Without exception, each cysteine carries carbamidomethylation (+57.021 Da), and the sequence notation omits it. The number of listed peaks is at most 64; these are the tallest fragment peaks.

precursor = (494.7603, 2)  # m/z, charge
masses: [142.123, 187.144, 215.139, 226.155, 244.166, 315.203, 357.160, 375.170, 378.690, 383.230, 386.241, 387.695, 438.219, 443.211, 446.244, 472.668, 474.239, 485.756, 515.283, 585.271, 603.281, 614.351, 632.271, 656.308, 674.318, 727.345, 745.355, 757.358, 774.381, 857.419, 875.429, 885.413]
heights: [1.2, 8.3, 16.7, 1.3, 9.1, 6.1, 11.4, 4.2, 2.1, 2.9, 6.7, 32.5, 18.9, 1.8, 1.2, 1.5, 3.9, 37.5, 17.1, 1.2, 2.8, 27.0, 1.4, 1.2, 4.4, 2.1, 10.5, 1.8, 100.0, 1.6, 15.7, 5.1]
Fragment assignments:
774.381	y7
485.756	prec-H2O^2
387.695	y7^2
614.351	y6
438.219	y8^2
515.283	y5
215.139	b2
875.429	y8
357.160	b3-H2O
745.355	b7
244.166	y2
187.144	a2
386.241	y4
315.203	y3
674.318	b6
375.170	b3
474.239	b4
603.281	b5
727.345	b7-H2O
378.690	y7-H2O^2
757.358	y7-NH3
857.419	y8-H2O
226.155	y2-H2O
446.244	a4
585.271	b5-H2O
656.308	b6-H2O
Assignment: ITCVEAAPK (75%); or LTCVEAAPK (20%)
The sequence fits with Ile and with Leu.
Precursor neutral mass: 987.506 Da

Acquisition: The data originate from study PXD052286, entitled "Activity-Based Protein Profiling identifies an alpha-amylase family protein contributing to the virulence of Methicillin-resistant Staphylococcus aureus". The sample material stems from Staphylococcus aureus. Sample conditions: strain: USA300 JE2; material: cells; medium: tryptic soy agar with 100 mM MgCl2; time: 24 h growth; extract: streptavidin enrichment of probe-labelled proteins. Digestion protease: trypsin. Setup: LTQ Orbitrap, CID.